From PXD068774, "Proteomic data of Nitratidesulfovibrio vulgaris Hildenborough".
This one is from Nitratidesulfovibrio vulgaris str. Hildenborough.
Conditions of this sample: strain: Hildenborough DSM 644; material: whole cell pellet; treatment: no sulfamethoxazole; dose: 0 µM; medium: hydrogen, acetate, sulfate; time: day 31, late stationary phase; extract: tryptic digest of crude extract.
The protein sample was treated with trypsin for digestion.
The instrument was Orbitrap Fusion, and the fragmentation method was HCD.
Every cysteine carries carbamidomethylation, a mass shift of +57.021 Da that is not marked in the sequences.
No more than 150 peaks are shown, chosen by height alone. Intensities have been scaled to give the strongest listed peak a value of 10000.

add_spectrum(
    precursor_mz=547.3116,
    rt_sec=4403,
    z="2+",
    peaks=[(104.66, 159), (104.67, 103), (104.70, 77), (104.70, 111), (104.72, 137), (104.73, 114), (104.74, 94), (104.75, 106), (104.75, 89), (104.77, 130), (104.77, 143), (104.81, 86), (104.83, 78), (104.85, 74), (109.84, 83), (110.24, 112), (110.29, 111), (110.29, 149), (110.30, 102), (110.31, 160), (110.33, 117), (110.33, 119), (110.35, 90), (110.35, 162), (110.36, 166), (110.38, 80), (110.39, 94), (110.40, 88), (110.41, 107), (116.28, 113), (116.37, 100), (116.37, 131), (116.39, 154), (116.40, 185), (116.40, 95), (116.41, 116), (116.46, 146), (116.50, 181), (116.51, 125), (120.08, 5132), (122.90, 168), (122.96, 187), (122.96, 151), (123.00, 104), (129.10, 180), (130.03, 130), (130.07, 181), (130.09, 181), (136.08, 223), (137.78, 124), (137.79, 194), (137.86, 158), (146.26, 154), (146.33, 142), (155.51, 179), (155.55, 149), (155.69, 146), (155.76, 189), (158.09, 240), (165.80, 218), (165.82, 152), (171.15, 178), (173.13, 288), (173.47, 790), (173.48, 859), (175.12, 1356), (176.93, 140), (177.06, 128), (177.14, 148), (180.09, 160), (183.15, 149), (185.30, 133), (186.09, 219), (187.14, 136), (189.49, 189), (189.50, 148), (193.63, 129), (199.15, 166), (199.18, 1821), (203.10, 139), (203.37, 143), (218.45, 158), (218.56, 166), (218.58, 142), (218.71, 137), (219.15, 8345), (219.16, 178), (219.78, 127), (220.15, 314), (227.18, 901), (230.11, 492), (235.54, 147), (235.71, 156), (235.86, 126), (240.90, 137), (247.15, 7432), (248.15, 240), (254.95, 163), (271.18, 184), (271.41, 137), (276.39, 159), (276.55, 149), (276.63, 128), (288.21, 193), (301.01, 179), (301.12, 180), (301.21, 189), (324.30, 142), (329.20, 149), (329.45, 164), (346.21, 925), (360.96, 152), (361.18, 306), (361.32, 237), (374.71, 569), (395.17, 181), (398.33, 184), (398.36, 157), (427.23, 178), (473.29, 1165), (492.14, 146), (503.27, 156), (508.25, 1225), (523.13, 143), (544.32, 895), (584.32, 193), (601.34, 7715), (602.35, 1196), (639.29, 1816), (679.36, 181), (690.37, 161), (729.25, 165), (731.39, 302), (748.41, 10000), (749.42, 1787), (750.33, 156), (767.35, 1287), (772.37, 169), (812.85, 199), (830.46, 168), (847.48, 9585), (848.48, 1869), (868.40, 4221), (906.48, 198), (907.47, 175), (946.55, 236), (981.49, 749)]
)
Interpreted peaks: [(175.12, "y1+"), (288.21, "y2+"), (473.29, "y4+"), (544.32, "y5+"), (601.34, "y6+"), (748.41, "y7+"), (374.71, "y7++"), (847.48, "y8+"), (946.55, "y9+"), (247.15, "b2+"), (346.21, "b3+"), (158.09, "y1-NH3+"), (271.18, "y2-NH3+"), (584.32, "y6-NH3+"), (731.39, "y7-NH3+"), (830.46, "y8-NH3+"), (219.15, "a2+"), (171.15, "int(VV-CO)"), (186.09, "int(GQ)"), (199.15, "int(VV)"), (120.08, "imm(F)"), (220.15, "a2+ isotope"), (248.15, "b2+ isotope"), (602.35, "y6+ isotope"), (749.42, "y7+ isotope"), (848.48, "y8+ isotope")]
Suggested sequence: FVVFGAGQIR (0.99)
PTMs: none; Monoisotopic mass: 1092.6080 Da; Precursor mass error: +0.6 ppm; Explained intensity: 66%; Bonds covered: 8 of 9; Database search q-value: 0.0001; From protein: Gamma-glutamyl phosphate reductase (proA, Q72AN9); Position in protein: 409-418; Organism: Nitratidesulfovibrio vulgaris
Probably mixed in: LLTQMFGER (2+), giving b2+ 227.18, y3+ 361.18, y4+ 508.25, y5+ 639.29, y6+ 767.35, y7+ 868.40, y8+ 981.49